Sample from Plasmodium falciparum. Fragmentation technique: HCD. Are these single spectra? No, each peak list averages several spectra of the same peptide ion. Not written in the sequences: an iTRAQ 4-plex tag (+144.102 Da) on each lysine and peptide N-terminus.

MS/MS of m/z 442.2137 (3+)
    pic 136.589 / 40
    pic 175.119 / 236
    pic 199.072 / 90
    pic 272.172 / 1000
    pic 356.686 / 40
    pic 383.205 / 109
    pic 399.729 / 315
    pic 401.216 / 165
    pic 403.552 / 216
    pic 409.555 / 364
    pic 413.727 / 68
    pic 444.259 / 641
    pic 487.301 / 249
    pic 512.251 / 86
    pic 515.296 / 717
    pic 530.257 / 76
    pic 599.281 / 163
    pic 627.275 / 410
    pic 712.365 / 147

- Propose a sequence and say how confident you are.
  #1 LEGALS[Phospho]EEPR (prob. 99%)

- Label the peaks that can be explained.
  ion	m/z
y2++	136.589
y1	175.119
y2	272.172
y6-H3PO4++	356.686
y3-H2O	383.205
y3	401.216
parent-H3PO4+++	409.555
b3	444.259
a4	487.301
y4-H2O	512.251
b4	515.296
y4	530.257
y5-H3PO4	599.281
y6-H3PO4	712.365